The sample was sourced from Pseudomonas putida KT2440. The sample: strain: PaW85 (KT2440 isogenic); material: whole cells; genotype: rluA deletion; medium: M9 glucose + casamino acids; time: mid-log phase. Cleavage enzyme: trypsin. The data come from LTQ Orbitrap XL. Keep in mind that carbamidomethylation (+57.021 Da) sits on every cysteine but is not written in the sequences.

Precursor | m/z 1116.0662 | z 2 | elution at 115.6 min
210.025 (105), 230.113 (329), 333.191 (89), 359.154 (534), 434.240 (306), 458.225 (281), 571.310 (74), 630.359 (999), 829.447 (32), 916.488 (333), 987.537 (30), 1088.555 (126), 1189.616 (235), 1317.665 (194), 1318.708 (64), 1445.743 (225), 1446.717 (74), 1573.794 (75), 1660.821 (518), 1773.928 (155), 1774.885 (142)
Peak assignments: 630.36 -> y5, 359.15 -> b3, 1660.82 -> y15, 916.49 -> y8, 230.11 -> b2, 434.24 -> y3, 458.23 -> b4, 1189.62 -> y11, 1445.74 -> y13, 1317.67 -> y12, 1773.93 -> y16, 1088.56 -> y10, 333.19 -> y2, 1573.79 -> y14, 571.31 -> b5, 829.45 -> y7, 987.54 -> y9
Peptide candidates:
1. TQEVLSQQQTTASAQPVTWK, 99%
PTMs: none; Molecular formula: C96H155N27O34; Calculated monoisotopic mass: 2230.1230 Da; Species: Pseudomonas putida; Measured neutral mass: 2230.118 Da; Residues the ladder does not order: T1-Q2, A14-Q15, P16-V17, W19-K20